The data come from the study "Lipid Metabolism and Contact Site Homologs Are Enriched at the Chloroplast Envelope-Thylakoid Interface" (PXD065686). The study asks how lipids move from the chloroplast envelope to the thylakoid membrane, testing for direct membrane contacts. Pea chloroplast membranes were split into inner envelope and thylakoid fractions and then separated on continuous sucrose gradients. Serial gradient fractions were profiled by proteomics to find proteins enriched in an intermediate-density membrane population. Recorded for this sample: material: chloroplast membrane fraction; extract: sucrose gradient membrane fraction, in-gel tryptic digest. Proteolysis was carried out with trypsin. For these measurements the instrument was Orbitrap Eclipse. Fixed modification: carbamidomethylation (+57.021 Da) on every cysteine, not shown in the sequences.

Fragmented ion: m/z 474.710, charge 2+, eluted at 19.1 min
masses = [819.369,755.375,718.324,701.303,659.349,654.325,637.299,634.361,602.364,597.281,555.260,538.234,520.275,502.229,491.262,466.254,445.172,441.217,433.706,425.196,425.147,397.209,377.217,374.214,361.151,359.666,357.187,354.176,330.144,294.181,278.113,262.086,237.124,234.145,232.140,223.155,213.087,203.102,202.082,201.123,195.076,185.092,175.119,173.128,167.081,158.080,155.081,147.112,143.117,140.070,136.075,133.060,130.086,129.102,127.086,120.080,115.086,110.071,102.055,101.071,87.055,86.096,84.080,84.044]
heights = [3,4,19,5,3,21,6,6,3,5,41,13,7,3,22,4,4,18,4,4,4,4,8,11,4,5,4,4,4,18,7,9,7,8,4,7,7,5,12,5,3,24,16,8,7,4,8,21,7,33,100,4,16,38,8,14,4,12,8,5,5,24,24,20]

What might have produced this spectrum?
{"ETYNM(+15.99)FK": "almost certain, 99%"}

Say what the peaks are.
147.112 (y1), 294.181 (y2), 441.217 (y3), 555.260 (y4), 718.324 (y5), 359.666 (y5^2+), 819.369 (y6), 129.102 (y1-H2O), 130.086 (y1-NH3), 377.217 (y3-CH4SO), 491.262 (y4-CH4SO), 538.234 (y4-NH3), 654.325 (y5-CH4SO), 701.303 (y5-NH3), 755.375 (y6-CH4SO), 213.087 (b2-H2O), 102.055 (a1), 203.102 (a2), 425.147 (int YNM(+15.99)), 84.044 (Imm-E-H2O), 84.080 (Imm-K-NH3), 87.055 (Imm-N), 120.080 (Imm-F), 136.075 (Imm-Y)